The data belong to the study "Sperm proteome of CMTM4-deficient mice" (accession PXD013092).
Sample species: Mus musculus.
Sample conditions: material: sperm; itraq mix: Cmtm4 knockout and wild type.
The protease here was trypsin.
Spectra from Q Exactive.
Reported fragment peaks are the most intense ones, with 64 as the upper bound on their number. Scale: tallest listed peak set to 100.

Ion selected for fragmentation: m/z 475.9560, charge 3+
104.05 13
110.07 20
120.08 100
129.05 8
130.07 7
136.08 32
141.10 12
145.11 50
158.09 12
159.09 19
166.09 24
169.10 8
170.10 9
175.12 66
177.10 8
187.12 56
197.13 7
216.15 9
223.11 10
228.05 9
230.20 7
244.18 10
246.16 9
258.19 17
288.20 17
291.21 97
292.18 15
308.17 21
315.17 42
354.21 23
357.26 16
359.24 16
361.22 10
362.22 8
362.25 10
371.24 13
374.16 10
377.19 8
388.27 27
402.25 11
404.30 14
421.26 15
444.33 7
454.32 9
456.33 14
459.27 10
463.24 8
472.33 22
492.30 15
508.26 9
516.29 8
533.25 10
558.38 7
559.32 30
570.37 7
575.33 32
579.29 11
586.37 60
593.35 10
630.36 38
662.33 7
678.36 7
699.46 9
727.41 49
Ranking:
1) [+144.1021]-ITLNLPASTPVR | high
PTMs: an iTRAQ 4-plex tag on the N-terminus; Elemental formula: C61[13C]3H112N17[15N]O18; Calculated mass: 1424.8473 Da; Mass error: -0.8 ppm; Cleavages seen: 9 of 11; Protein: Ubiquitin carboxyl-terminal hydrolase 47 (Usp47, Q8BY87); Protein's organism: Mus musculus; Observed mass: 1424.846 Da
Fragment assignments: 175.12 [y1], 371.24 [y3], 559.32 [y5], 630.36 [y6], 727.41 [y7], 258.19 [b1], 359.24 [b2], 472.33 [b3], 586.37 [b4], 699.46 [b5], 158.09 [y1-17], 354.21 [y3-17], 454.32 [b3-18], 230.20 [a1], 444.33 [a3], 558.38 [a4], 145.11 [cleaved tag]